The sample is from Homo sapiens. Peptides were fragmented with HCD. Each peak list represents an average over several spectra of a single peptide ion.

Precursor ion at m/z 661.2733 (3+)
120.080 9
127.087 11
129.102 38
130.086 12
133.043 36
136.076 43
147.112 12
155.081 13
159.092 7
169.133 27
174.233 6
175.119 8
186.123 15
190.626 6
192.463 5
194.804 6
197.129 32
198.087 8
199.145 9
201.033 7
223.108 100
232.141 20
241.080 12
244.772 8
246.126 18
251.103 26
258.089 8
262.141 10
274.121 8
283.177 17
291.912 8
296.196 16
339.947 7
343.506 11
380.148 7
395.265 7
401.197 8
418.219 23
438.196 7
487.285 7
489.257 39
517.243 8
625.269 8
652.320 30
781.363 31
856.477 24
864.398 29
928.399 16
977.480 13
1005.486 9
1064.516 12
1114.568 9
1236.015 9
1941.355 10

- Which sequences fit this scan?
  SYEEGC[Carbamidomethyl]QSLM[Oxidation]EYAWGR (almost certain)

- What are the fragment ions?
  immonium C(cam) (133.043) | immonium Y (136.076) | immonium W (159.092) | y1 (175.119) | a2 (223.108) | y2 (232.141) | b2 (251.103) | b3 (380.148) | y3-NH3 (401.197) | y3 (418.219) | y4 (489.257) | y5 (652.320) | y6 (781.363) | y7-CH4SO (864.398) | y7 (928.399) | y8-CH4SO (977.480) | y9-CH4SO (1064.516)

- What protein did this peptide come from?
  p53 apoptosis effector related to PMP-22 (PERP, Q96FX8), residues 60 to 75.

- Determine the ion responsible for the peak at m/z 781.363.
  m/z 781.363 is labelled y6, which refers to the last 6 residues (EYAWGR), charge 1+.

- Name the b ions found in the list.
  b2 and b3.

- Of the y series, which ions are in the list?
  y1, y2, y3, y4, y5, y6 and y7.